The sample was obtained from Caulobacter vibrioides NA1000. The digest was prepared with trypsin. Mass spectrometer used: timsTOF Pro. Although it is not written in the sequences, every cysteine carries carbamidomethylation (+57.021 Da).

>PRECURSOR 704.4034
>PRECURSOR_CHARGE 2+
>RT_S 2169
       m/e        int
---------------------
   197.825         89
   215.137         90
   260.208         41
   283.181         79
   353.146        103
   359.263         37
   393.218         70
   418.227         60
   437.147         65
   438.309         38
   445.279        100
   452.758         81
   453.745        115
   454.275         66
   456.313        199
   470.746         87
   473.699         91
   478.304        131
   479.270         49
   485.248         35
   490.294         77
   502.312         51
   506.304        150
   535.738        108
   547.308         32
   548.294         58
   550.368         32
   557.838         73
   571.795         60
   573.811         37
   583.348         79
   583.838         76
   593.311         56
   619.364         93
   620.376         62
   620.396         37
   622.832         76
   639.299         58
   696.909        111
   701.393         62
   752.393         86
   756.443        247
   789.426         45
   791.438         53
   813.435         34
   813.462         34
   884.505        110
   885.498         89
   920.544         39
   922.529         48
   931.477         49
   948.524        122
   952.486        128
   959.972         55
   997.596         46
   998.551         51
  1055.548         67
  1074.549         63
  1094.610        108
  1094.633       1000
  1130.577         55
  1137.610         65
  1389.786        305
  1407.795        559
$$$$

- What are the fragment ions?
    359.263 y3 +VLK
  456.313 y4 +P
  756.443 y6 +HY
  813.462 y7 +G
  884.505 y8 +A
  997.596 y9 +L
  1094.633 y10 +P
  583.348 y11²⁺ +A
  789.426 b8
  952.486 b9 +Y
  438.309 y4-H2O
  393.218 b4-H2O
  506.304 b5-H2O
  1130.577 b11-H2O
  215.137 a2
  1407.795 prec

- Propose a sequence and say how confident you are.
  ELAPLAGHYPVLK
Probability correct: 99%

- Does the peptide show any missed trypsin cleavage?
  The peptide contains none.